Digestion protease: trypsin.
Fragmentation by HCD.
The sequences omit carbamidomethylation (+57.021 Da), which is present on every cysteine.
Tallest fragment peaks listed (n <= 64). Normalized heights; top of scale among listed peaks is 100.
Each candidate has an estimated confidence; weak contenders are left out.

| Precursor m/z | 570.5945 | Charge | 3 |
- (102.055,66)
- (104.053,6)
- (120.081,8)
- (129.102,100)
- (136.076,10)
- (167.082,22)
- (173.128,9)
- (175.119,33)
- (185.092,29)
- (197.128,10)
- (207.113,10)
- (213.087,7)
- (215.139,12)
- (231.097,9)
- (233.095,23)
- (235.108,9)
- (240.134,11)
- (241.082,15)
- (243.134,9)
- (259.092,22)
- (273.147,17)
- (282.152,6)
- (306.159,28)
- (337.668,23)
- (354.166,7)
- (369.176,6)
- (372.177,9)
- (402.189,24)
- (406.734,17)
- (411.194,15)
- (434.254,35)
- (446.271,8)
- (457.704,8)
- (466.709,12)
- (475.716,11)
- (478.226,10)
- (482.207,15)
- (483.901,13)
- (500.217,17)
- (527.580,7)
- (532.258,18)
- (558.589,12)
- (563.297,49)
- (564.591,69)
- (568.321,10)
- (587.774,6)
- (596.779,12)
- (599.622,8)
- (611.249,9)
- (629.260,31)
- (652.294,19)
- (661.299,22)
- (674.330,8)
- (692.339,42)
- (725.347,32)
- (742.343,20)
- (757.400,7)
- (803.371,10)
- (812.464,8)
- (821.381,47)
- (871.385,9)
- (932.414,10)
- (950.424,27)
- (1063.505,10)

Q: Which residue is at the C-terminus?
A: R = arginine.

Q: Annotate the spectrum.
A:
mz,ion
175.119,y1
306.159,y2
434.254,y3
563.297,y4
282.152,y4(2+)
692.339,y5
821.381,y6
411.194,y6(2+)
950.424,y7
475.716,y7(2+)
1063.505,y8
532.258,y8(2+)
596.779,y9(2+)
661.299,y10(2+)
725.347,y11(2+)
483.901,y11(3+)
527.580,y12(3+)
273.147,y4-18(2+)
674.330,y5-18
337.668,y5-18(2+)
803.371,y6-18
402.189,y6-18(2+)
932.414,y7-18
466.709,y7-18(2+)
587.774,y9-18(2+)
652.294,y10-18(2+)
500.217,b4-18
629.260,b5-18
742.343,b6-18
871.385,b7-18
102.055,a1
233.095,a2
564.591,parent-18(3+)
215.139,EL-28 internal
231.097,EE-28 internal
241.082,EE-18 internal
243.134,EL internal
259.092,EE internal
354.166,EEL-18 internal
372.177,EEL internal
104.053,immonium M

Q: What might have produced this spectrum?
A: EMKEELEEEEKMR
Probability: 0.99